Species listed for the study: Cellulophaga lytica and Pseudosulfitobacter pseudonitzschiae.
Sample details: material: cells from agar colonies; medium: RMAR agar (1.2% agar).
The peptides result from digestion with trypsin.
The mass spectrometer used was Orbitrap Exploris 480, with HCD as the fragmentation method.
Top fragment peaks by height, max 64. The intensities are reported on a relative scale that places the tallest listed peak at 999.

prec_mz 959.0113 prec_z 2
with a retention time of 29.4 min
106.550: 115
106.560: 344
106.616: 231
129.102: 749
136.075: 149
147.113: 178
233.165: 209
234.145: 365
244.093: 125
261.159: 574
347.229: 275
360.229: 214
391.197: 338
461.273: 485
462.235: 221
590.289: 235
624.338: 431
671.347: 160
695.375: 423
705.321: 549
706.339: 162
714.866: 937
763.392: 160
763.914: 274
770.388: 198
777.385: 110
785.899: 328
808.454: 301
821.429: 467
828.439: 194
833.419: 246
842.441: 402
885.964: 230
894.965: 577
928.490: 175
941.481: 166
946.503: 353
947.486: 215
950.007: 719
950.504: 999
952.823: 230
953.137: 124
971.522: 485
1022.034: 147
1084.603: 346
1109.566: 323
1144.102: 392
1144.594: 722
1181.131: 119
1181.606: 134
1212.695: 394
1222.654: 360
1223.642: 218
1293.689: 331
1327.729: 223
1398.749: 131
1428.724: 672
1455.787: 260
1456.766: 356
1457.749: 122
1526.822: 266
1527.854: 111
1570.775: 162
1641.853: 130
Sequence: KFDAGADKLYLAYNLSK
Posterior probability: 99%
Runners-up: none in contention
Calculated mass: 1916.0044 Da
Bond coverage: 16 of 16
Observed mass: 1916.008 Da
Residues whose order the peaks leave open: none
Assigned peaks: y1 = 147.113, y2 = 234.145, y3 = 347.229, y4 = 461.273, y5 = 624.338, y6 = 695.375, y7 = 808.454, y8 = 971.522, y9 = 1084.603, y10 = 1212.695, y11 = 1327.729, y12 = 1398.749, y13 = 1455.787, y14 = 1526.822, y14²⁺ = 763.914, y15 = 1641.853, y15²⁺ = 821.429, y16²⁺ = 894.965, b3 = 391.197, b4 = 462.235, b6 = 590.289, b7 = 705.321, b8 = 833.419, b9 = 946.503, b10 = 1109.566, b11 = 1222.654, b12 = 1293.689, b13 = 1456.766, b14 = 1570.775, b14²⁺ = 785.899, b15²⁺ = 842.441, b16²⁺ = 885.964, y1-H2O = 129.102, b9-H2O = 928.490, b14-NH3²⁺ = 777.385, parent-H2O²⁺ = 950.007, parent-NH3²⁺ = 950.504, DAG internal = 244.093, imm Y = 136.075